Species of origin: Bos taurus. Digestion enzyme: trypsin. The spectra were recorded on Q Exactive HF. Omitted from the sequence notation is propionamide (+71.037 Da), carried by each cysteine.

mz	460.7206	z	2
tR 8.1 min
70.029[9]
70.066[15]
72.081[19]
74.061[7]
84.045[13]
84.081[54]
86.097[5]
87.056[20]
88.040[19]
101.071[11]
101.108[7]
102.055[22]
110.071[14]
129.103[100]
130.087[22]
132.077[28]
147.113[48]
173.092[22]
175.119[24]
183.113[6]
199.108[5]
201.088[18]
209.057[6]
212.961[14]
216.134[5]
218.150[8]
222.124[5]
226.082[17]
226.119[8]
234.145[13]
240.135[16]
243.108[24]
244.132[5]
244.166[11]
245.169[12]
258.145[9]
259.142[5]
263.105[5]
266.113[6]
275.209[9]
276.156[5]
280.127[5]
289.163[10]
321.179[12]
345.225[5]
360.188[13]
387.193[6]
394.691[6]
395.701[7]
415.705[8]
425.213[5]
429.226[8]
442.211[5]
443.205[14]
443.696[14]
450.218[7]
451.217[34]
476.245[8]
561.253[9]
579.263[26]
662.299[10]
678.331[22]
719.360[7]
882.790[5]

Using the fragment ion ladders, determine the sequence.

Converting the precursor at m/z 460.7206 (2+) to neutral mass gives 919.427 Da.

The y series goes from the C-terminus, and its starting value is water plus a proton (19.018):
y1 147.113: +128.095 = K
y2 234.145: +87.032 = S
y3 321.179: +87.034 = S
y4 450.218: +129.039 = E
y5 579.263: +129.045 = E
y6 678.331: +99.068 = V
Interval from the last y ion to the full peptide (MH+): 242.10 = perhaps N + Q (order unknown)

From these steps alone: [242.10]VEESSK.

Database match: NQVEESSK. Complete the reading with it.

242.10 Da is NQ, whose residues add up to 242.102.
The whole peptide comes to 919.425 Da, against 919.427 measured.

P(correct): 99%
Assigned peaks:
y1: 147.113
y2: 234.145
y3: 321.179
y4: 450.218
y5: 579.263
y6: 678.331
b2: 243.108
y1-H2O: 129.103
y1-NH3: 130.087
y2-H2O: 216.134
y5-H2O: 561.253
y7-H2O 2+: 394.691
b2-NH3: 226.082
a1: 87.056
immonium V: 72.081
immonium E-H2O: 84.045
immonium K-NH3: 84.081
immonium Q: 101.071
immonium K: 101.108
immonium E: 102.055